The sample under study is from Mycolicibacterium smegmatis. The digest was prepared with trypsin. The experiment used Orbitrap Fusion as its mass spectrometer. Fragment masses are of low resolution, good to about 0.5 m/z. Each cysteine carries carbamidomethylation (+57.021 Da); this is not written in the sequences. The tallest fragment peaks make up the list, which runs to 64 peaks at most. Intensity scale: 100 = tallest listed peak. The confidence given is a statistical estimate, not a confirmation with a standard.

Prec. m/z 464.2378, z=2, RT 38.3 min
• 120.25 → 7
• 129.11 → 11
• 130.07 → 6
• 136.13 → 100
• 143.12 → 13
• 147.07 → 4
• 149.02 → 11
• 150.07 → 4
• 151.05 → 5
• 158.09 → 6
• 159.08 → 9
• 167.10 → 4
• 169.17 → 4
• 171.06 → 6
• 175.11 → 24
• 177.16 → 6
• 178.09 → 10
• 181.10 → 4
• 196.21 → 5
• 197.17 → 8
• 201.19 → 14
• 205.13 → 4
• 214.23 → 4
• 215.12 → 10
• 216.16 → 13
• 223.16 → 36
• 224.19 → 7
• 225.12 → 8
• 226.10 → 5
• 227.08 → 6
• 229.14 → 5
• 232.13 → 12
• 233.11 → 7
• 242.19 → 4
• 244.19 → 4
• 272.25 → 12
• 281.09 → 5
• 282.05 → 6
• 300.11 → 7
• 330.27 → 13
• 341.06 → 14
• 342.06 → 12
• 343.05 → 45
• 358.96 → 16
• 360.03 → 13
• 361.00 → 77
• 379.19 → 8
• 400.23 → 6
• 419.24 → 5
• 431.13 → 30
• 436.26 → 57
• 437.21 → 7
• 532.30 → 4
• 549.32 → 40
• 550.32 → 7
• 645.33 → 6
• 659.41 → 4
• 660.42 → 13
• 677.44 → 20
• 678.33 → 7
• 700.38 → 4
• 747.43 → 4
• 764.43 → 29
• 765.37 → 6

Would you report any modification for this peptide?
No modifications to list.

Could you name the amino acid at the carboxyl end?
Arginine [R].

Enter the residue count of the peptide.
The peptide is 8 residues long.

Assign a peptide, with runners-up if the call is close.
YSQLGFGR - 99%

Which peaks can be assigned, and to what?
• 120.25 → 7 imm F
• 129.11 → 11 ?
• 130.07 → 6 ?
• 136.13 → 100 ?
• 143.12 → 13 ?
• 147.07 → 4 ?
• 149.02 → 11 ?
• 150.07 → 4 ?
• 151.05 → 5 ?
• 158.09 → 6 y1-NH3
• 159.08 → 9 ?
• 167.10 → 4 ?
• 169.17 → 4 ?
• 171.06 → 6 ?
• 175.11 → 24 y1
• 177.16 → 6 ?
• 178.09 → 10 ?
• 181.10 → 4 ?
• 196.21 → 5 ?
• 197.17 → 8 ?
• 201.19 → 14 ?
• 205.13 → 4 ?
• 214.23 → 4 y2-H2O
• 215.12 → 10 y2-NH3
• 216.16 → 13 ?
• 223.16 → 36 a2
• 224.19 → 7 ?
• 225.12 → 8 ?
• 226.10 → 5 ?
• 227.08 → 6 ?
• 229.14 → 5 ?
• 232.13 → 12 y2
• 233.11 → 7 ?
• 242.19 → 4 ?
• 244.19 → 4 ?
• 272.25 → 12 ?
• 281.09 → 5 ?
• 282.05 → 6 ?
• 300.11 → 7 ?
• 330.27 → 13 ?
• 341.06 → 14 ?
• 342.06 → 12 ?
• 343.05 → 45 ?
• 358.96 → 16 ?
• 360.03 → 13 ?
• 361.00 → 77 ?
• 379.19 → 8 ?
• 400.23 → 6 ?
• 419.24 → 5 y4-NH3
• 431.13 → 30 ?
• 436.26 → 57 y4
• 437.21 → 7 y4 M+1
• 532.30 → 4 ?
• 549.32 → 40 y5
• 550.32 → 7 y5 M+1
• 645.33 → 6 ?
• 659.41 → 4 y6-H2O
• 660.42 → 13 y6-NH3
• 677.44 → 20 y6
• 678.33 → 7 ?
• 700.38 → 4 ?
• 747.43 → 4 y7-NH3
• 764.43 → 29 y7
• 765.37 → 6 y7 M+1

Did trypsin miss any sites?
Missed cleavages: none.

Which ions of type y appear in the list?
y1, y2, y4, y5, y6 and y7.